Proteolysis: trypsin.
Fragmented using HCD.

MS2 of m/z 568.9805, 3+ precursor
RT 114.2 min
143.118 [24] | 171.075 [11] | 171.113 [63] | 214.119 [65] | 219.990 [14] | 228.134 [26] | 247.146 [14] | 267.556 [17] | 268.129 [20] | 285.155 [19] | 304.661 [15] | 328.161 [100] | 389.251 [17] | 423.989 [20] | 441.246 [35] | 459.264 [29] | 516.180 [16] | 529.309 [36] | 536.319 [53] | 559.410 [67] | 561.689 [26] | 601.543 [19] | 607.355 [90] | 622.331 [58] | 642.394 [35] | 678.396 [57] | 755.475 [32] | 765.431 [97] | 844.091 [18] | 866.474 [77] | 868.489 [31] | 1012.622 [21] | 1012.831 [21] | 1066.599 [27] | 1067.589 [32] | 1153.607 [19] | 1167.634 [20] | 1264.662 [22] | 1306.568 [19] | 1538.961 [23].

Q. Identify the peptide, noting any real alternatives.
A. (carb)-GLNLPTSITSAAFTLR
ID confidence: 99%

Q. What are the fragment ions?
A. {"214.119": "b2+", "228.134": "int(LN)", "328.161": "b3+", "389.251": "y3+", "441.246": "b4+", "536.319": "y4+", "607.355": "y5+", "678.396": "y6+", "765.431": "y7+", "866.474": "y8+", "1066.599": "y10+", "1167.634": "y11+"}